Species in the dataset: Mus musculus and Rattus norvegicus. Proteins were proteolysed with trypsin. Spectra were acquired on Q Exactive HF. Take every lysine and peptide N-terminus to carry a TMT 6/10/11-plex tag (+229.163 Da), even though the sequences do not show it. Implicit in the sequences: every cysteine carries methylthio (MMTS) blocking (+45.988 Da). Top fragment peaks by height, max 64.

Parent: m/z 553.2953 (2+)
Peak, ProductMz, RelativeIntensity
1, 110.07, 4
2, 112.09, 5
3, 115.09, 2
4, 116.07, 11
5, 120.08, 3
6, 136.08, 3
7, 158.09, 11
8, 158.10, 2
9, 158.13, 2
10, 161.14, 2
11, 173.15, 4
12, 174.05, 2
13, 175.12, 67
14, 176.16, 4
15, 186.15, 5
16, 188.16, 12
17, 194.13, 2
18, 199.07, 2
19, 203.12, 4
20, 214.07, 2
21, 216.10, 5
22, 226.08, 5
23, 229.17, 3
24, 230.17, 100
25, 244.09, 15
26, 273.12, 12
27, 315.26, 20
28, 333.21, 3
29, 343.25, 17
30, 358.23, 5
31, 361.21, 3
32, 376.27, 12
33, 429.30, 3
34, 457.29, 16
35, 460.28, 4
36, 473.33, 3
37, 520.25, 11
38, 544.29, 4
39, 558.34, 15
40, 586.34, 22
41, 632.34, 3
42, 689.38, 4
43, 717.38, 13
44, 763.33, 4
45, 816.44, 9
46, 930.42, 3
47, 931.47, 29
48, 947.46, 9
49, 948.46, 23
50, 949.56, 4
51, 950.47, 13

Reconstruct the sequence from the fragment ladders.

Precursor neutral mass is 1104.576 Da (m/z 553.2953, charge state 2+).

With water plus a proton (19.018) as the starting point, the y ladder from the C-terminus reads:
y1 175.12: +156.10 = R
y 520.25: +345.13 = a stretch of undetermined residues
y 763.33: +243.08 = possibly D + Q, or E + N (order not shown)
From: last y ion; to: whole peptide (MH+); difference: 342.25 = L/I with the terminal +229.16

b fragments, read from the N-terminus, starting with one proton (1.007):
b1 343.25: +342.24 = L/I with the terminal +229.16
b2 457.29: +114.04 = N
b3 586.34: +129.05 = E
b4 717.38: +131.04 = M
b5 816.44: +99.06 = V
b6 931.47: +115.03 = D
From: last b ion; to: whole peptide (MH+ - H2O); difference: 156.10 = R

Peptide matched to the spectrum: INEMVDR, computed mass 1104.580 Da. The masses do not tell L from I, so that choice is not read from the ladders.

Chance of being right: 99%
Explained peaks: 230.17 cleaved tag; 175.12 y1; 931.47 b6; 586.34 b3; 315.26 a1; 343.25 b1; 457.29 b2; 244.09 int NE; 558.34 a3; 717.38 b4; 273.12 y2-NH3; 520.25 y4; 158.09 y1-NH3; 816.44 b5; 216.10 int NE-CO; 226.08 int NE-H2O; 112.09 immonium R-NH3; 544.29 parent-H2O²⁺; 763.33 y6; 689.38 a4; 429.30 a2